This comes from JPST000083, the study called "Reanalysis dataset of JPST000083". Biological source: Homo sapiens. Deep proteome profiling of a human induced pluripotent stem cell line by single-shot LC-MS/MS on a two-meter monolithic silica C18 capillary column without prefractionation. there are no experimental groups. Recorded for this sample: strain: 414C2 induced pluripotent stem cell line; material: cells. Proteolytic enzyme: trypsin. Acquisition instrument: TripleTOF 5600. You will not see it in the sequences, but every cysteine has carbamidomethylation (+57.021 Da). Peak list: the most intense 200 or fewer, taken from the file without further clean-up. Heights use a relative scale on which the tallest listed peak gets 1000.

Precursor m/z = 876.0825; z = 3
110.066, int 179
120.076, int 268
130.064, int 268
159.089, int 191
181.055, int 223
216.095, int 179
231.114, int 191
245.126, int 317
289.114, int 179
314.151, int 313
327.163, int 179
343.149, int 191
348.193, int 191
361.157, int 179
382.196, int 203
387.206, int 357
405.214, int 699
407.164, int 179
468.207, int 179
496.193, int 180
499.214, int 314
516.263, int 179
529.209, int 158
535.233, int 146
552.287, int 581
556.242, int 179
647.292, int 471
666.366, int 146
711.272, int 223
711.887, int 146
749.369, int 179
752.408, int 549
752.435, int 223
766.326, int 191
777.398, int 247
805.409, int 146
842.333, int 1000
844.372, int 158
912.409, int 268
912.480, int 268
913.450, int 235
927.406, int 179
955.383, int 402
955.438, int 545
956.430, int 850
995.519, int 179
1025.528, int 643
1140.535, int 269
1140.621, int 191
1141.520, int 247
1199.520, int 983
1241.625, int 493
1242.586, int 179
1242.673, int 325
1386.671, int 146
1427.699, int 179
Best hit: SQDDQHMLPFWTDLCSIFGSNK, probability 99%
Modified residues: only the fixed ones
Chemical formula: C115H168N30O37S2
Precursor mass error: +23.9 ppm
Explained intensity: 34%
Bond coverage: 11 of 21
Protein match: NACHT, LRR and PYD domains-containing protein 2 (NLRP2, Q9NX02)
Observed mass: 2625.226 Da
Peak assignments: 1199.520 b10, 405.214 y4, 1025.528 y9, 552.287 y5, 752.408 y7, 955.383 b8, 387.206 y4-18, 1140.535 y10, 912.409 y8, 711.272 b6, 348.193 y3, 216.095 b2, 361.157 internal LCS, 927.406 a8